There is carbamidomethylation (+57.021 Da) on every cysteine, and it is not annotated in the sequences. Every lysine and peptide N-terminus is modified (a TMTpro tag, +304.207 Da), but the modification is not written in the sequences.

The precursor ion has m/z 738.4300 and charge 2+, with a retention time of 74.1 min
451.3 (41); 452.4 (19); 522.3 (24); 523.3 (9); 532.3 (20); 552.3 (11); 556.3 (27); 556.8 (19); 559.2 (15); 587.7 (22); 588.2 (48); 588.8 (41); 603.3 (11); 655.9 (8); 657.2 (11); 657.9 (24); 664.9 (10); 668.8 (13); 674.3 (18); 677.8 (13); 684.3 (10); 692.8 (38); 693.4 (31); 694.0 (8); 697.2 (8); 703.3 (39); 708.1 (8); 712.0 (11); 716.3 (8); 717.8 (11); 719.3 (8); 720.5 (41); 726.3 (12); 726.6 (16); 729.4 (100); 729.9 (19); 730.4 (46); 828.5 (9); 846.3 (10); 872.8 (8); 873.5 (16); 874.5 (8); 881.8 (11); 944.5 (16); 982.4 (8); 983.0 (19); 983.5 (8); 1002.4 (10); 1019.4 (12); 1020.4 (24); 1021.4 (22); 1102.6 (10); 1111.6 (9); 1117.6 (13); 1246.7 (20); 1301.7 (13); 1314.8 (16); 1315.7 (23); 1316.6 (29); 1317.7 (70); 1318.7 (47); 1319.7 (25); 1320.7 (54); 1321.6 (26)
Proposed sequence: GGLAASLNEIAR
Confidence in the match: probable
Modified residues: only the fixed ones
Molecular formula: C57[13C]7H111N17[15N]2O20
Calculated monoisotopic mass: 1474.8428 Da
Precursor error: +1.8 ppm
Cleavages seen: 5 of 11
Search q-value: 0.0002
Measured neutral mass: 1474.845 Da
Order not shown by the fragments: G1-L3, S6-E9, I10-A11
What each peak is: 873.5 (y8) | 944.5 (y9 +A) | 532.3 (b3 +GGL) | 603.3 (b4 +A) | 674.3 (b5 +A) | 1117.6 (b9) | 1301.7 (b11 +IA) | 729.4 (prec-H2O^2)

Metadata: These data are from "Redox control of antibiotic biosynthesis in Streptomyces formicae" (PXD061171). The sample was taken from Streptomyces formicae. Recorded for this sample: material: whole-cell biomass; medium: SFM agar; time: 5 days growth. The protease here was trypsin. The mass spectrometer used was Orbitrap Eclipse, with CID as the fragmentation method. Fragments were measured at unit resolution, so match them within 0.5 m/z.